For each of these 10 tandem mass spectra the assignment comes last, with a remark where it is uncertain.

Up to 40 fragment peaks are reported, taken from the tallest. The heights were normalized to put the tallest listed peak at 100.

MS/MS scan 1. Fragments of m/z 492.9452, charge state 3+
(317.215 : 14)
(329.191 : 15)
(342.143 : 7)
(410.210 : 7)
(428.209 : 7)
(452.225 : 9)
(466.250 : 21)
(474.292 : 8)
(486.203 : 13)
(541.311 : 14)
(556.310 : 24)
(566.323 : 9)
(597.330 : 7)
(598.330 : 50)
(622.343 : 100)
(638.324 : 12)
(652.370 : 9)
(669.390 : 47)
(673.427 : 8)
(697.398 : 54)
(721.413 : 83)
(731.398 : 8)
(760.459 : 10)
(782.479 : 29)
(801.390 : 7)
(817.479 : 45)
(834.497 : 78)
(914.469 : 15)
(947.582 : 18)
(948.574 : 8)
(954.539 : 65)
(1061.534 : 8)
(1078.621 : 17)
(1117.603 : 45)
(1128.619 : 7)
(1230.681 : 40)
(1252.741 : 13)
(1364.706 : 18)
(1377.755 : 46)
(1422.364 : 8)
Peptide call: VFIYHGSSLGVVAK
Assignment confidence: high, 99%
Molecular formula: C70H109N17O18
Precursor error: +0.1 ppm
Protein's organism: Homo sapiens
Annotation: {"y3 +VAK": 317.215, "y7": 673.427, "y8 +S": 760.459, "y9 +G": 817.479, "y10 +H": 954.539, "y11 +Y": 1117.603, "y12 +I": 1230.681, "y13 +F": 1377.755, "b10": 1061.534}

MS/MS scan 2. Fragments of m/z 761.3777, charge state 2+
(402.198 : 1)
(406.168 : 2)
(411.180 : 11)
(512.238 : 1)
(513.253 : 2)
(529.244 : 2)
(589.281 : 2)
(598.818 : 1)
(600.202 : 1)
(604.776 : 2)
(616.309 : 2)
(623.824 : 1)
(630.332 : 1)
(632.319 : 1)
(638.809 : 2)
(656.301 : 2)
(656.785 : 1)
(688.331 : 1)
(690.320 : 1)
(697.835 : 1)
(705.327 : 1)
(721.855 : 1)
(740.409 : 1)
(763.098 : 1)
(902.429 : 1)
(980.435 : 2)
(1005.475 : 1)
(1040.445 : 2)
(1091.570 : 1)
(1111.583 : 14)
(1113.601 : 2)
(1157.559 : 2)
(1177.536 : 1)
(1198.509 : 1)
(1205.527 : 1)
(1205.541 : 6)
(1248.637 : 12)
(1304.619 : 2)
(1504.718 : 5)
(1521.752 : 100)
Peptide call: C(cam)LHPLANETFVAK + a sodium ion in place of a proton (+21.982 Da) (site open)
Assignment confidence: low, 40%
Annotation: {"y10": 1111.583, "y11 +H": 1248.637, "b3 +C(cam)LH": 411.180, "b10": 1205.541, "b11 +V": 1304.619, "b12^2 +A": 688.331, "y11-NH3^2": 616.309, "precursor": 1521.752}

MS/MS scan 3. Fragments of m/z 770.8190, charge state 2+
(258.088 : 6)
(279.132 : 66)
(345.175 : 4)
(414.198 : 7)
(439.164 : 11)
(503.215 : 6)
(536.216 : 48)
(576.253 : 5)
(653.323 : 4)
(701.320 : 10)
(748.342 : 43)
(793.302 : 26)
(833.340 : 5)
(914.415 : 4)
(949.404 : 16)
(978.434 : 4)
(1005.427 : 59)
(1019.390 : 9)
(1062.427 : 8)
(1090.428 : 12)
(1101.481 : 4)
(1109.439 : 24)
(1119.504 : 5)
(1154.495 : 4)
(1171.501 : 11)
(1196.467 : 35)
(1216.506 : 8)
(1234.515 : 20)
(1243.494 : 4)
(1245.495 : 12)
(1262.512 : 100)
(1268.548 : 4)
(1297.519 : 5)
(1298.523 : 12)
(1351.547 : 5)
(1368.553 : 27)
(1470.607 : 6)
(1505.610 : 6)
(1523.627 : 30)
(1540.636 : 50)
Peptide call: ATATSC(cam)RPC(cam)PC(cam)PY
Assignment confidence: high, 99%
Molecular formula: C62H97N19O21S3
Precursor error: -2.2 ppm
Protein's organism: Homo sapiens
Specificity: one end was not made by the enzyme
Annotation: {"y2 +PY": 279.132, "y3 +C(cam)": 439.164, "y4 +P": 536.216, "y6 +PC(cam)": 793.302, "y7 +R": 949.404, "y8 +C(cam)": 1109.439, "y9 +S": 1196.467, "y10 +T": 1297.519, "y11 +A": 1368.553, "b4": 345.175, "b7 +SC(cam)R": 748.342, "b9 +PC(cam)": 1005.427, "b9^2": 503.215, "b11 +PC(cam)": 1262.512, "b5-H2O": 414.198, "b11-NH3": 1245.495, "a11": 1234.515, "precursor": 1540.636}

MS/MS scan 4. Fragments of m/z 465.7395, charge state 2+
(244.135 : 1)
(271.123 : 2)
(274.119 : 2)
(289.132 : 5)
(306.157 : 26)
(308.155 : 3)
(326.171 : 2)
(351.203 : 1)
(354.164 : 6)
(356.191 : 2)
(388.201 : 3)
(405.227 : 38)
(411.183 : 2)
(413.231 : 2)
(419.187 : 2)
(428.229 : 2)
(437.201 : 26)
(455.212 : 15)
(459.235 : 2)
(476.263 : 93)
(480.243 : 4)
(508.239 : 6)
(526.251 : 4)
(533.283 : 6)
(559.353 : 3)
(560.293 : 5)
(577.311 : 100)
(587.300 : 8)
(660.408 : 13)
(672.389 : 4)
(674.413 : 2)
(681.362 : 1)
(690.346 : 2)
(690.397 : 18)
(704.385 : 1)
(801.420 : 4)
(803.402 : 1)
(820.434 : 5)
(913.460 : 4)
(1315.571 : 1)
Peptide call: EE(-h2o)LTAVMR
Assignment confidence: low, 60%
Alternatives: E(-h2o)ELTAVMR (very low, 30%)
Localization is not certain.
Annotation (best match): {"y2 +MR": 306.157, "y3 +V": 405.227, "y4 +A": 476.263, "y5 +T": 577.311, "y6 +L": 690.397, "y7 +E(-h2o)": 801.420, "b3 +EE(-h2o)L": 354.164, "b4 +T": 455.212, "b5 +A": 526.251, "y2-NH3": 289.132, "y3-NH3": 388.201, "y4-NH3": 459.235, "y5-NH3": 560.293, "y6-H2O": 672.389, "b4-H2O": 437.201, "b5-H2O": 508.239, "a3": 326.171}

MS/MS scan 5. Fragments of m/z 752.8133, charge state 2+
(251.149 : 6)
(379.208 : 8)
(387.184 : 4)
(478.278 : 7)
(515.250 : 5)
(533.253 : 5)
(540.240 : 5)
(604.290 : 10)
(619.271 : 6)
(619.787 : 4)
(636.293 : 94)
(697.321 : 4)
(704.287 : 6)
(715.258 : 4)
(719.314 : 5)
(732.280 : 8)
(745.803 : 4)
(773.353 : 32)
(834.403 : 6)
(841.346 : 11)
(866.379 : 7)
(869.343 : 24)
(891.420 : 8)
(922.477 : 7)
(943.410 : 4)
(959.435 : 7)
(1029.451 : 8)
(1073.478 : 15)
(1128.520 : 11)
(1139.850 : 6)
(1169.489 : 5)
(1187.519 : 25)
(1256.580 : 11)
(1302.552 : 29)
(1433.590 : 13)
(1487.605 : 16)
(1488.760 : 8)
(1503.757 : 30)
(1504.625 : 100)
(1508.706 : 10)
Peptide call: AMN(deam)NNWHPGC(cam)FR
Assignment confidence: fairly high, 95%
Molecular formula: C64H89N21O18S2
Precursor error: -1.0 ppm
Protein's organism: Homo sapiens
Annotation: {"y5": 636.293, "y6 +H": 773.353, "y6^2": 387.184, "y7 +W": 959.435, "y8 +N": 1073.478, "y9 +N": 1187.519, "y10 +N(deam)": 1302.552, "y11 +M": 1433.590, "b6": 732.280, "b7 +H": 869.343, "y5-NH3": 619.271, "b6-NH3": 715.258, "a6": 704.287, "a7": 841.346, "precursor": 1504.625}

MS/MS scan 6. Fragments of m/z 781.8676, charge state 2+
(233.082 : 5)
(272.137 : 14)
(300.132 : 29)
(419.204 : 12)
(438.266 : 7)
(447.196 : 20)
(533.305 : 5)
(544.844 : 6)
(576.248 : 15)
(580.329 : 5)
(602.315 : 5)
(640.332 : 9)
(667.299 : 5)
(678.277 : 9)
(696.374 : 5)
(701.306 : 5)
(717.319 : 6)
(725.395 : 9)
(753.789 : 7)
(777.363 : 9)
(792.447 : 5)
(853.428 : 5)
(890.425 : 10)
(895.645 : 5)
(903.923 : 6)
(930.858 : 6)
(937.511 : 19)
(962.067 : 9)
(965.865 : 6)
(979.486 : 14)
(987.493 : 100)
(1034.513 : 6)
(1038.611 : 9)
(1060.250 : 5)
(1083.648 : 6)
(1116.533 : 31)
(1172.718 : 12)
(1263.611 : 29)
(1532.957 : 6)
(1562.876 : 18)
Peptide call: (+26)-SWFEPLVEDMQR
Assignment confidence: fairly high, 85%
Precursor error: -1.8 ppm
Protein's organism: Homo sapiens
Annotation: {"y5": 678.277, "y6 +V": 777.363, "y7 +L": 890.425, "y8 +P": 987.493, "y9 +E": 1116.533, "y10 +F": 1263.611, "b2 +(+26)-SW": 300.132, "b3 +F": 447.196, "b4 +E": 576.248, "a2": 272.137, "a3": 419.204}

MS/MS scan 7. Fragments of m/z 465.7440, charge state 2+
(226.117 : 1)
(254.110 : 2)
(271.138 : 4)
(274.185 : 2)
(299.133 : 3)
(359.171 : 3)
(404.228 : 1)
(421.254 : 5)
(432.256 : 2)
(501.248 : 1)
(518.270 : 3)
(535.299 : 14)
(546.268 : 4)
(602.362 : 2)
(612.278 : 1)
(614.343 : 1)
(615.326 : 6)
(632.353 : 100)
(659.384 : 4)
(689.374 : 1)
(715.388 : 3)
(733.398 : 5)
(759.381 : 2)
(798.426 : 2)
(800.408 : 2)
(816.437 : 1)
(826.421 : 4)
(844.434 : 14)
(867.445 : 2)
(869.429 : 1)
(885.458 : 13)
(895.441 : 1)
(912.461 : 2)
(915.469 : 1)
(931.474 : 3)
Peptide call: NT(-h2o)TPNFVR
Assignment confidence: fairly high, 85%
Molecular formula: C41H63N13O12
Precursor error: +1.6 ppm
Protein's organism: Homo sapiens
Annotation: {"y2 +VR": 274.185, "y3 +F": 421.254, "y4 +N": 535.299, "y5 +P": 632.353, "y6 +T": 733.398, "y7 +T(-h2o)": 816.437, "b3 +NT(-h2o)T": 299.133, "y3-NH3": 404.228, "y4-NH3": 518.270, "y5-NH3": 615.326, "y6-H2O": 715.388, "y7-H2O": 798.426, "a3": 271.138, "internal PNF": 359.171}

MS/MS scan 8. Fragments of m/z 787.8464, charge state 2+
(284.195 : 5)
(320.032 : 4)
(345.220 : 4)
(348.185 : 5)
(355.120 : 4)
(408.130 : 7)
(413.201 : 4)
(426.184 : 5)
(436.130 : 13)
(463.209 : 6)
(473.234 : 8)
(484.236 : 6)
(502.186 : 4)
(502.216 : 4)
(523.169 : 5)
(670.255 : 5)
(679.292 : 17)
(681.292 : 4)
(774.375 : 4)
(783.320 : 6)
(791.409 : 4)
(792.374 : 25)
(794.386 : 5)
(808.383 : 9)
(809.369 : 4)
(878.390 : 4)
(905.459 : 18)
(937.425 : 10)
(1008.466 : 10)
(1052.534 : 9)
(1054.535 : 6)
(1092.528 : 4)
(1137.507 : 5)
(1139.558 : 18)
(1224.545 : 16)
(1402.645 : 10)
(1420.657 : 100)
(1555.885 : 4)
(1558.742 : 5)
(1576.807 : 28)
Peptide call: C(cys)NVSFLLSEDGSGK
Assignment confidence: fairly high, 85%
Molecular formula: C64H103N17O25S2
Precursor error: +1.9 ppm
Protein's organism: Homo sapiens
Annotation: {"y4": 348.185, "y5 +D": 463.209, "y7 +SE": 679.292, "y8 +L": 792.374, "y9 +L": 905.459, "y10 +F": 1052.534, "y11 +S": 1139.558, "b3 +C(cys)NV": 436.130, "b4 +S": 523.169, "b6 +FL": 783.320, "y8-H2O": 774.375, "b2-NH3": 320.032, "b7-H2O": 878.390, "a3": 408.130}

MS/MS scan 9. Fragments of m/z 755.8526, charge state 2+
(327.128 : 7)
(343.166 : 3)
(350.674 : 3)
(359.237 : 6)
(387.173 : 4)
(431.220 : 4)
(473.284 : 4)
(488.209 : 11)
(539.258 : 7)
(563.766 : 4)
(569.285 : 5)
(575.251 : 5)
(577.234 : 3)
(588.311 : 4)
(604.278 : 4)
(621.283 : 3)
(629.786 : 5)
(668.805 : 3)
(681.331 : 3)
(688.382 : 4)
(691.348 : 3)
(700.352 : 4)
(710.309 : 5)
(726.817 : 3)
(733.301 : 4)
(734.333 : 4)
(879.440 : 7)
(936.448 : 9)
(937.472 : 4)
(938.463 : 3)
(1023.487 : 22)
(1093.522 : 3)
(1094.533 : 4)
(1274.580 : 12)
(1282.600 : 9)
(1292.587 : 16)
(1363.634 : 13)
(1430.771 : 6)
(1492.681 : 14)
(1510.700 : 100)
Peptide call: FAS(-h2o)EASGYQDNIAR
Assignment confidence: low, 45%
Alternatives: FASE(-h2o)ASGYQDNIAR (low, 45%)
Localization is not certain.
Protein's organism: Homo sapiens
Annotation (best match): {"y3 +IAR": 359.237, "y4 +N": 473.284, "y5 +D": 588.311, "y7 +YQ": 879.440, "y8 +G": 936.448, "y9 +S": 1023.487, "y10 +A": 1094.533, "y12 +S(-h2o)E": 1292.587, "y13 +A": 1363.634, "b5": 488.209, "b6 +S": 575.251, "y7-H2O^2": 431.220, "y10-NH3^2": 539.258, "y12-H2O": 1274.580, "precursor": 1510.700}

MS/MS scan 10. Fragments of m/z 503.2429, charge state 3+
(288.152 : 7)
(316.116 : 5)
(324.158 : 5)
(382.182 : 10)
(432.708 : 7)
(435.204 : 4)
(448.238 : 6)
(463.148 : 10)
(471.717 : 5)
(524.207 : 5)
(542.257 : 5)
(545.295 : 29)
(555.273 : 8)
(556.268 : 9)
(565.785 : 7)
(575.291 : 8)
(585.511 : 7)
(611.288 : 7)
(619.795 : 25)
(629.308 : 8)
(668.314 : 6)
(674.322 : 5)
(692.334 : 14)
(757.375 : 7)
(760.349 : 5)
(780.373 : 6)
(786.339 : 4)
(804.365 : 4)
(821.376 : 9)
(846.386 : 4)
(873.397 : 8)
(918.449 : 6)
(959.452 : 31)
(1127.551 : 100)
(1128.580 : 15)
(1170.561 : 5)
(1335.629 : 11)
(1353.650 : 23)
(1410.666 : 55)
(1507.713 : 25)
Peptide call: PGPEPAPATDERDR
Assignment confidence: low, 40%
Annotation: {"y4": 575.291, "y4^2": 288.152, "y8": 959.452, "y10 +PA": 1127.551, "y12 +PE": 1353.650, "y13 +G": 1410.666, "y8-NH3^2": 471.717, "y10-H2O^2": 555.273, "y11-H2O^2": 619.795, "y12-H2O": 1335.629, "y12-H2O^2": 668.314, "precursor": 1507.713, "internal PEP": 324.158}

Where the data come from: organism=Homo sapiens. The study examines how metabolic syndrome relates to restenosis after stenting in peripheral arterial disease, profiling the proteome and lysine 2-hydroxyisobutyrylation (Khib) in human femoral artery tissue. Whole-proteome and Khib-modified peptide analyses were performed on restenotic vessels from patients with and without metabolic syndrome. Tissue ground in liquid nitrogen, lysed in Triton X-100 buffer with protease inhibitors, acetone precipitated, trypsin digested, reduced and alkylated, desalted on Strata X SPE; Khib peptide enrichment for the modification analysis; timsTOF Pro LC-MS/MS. Digestion enzyme: trypsin. MS used: timsTOF Pro. The peak lists were processed by MaxQuant, which moves fragments of known charge to their 1+ m/z.